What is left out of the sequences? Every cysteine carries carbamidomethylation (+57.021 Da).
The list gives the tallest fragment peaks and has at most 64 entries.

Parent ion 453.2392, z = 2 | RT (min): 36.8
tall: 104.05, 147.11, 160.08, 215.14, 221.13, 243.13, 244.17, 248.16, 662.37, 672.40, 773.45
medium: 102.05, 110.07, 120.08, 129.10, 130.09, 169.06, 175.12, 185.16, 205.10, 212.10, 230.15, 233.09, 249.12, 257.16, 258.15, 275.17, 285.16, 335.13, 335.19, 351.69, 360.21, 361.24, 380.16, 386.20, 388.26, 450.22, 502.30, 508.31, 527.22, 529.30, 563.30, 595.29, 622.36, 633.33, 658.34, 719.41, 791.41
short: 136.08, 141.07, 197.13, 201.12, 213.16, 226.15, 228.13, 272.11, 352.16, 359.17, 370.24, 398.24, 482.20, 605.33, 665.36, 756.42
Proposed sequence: EGPNFITK
Probability correct: 0.99
Formula: C41H64N10O13
Theoretical neutral mass: 904.4654 Da
Mass error: -1.7 ppm
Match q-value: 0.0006
Protein: Phosphorylase b kinase regulatory subunit beta (PHKB, Q93100)
Residues: 751-758
Measured neutral mass: 904.464 Da
Stretches of unproven order: E1-G2
Peaks accounted for: y1 at 147.11 | y2 at 248.16 | y3 at 361.24 | y4 at 508.31 | y5 at 622.36 | y6 at 719.41 | y6++ at 360.21 | y1-H2O at 129.10 | y1-NH3 at 130.09 | y2-H2O at 230.15 | y5-NH3 at 605.33 | y6-NH3++ at 351.69 | b2-H2O at 169.06 | b4-H2O at 380.16 | b5-H2O at 527.22 | a1 at 102.05 | int PNF at 359.17 | immonium F at 120.08
Further peaks fit a co-eluting peptide: LEVLDSTK [z=2] - b2 at 243.13 | y3 at 335.19 | y4 at 450.22 | y5 at 563.30 | y6 at 662.37 | y7 at 791.41

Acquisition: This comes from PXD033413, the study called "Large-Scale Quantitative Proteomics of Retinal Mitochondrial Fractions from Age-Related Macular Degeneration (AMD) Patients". Species of origin: Homo sapiens. Recorded for this sample: material: retinal pigment epithelium, organelle-enriched fraction; clinical group: no AMD (Minnesota Grading System stage 1). Protease: trypsin. Data acquired on Orbitrap Fusion Lumos.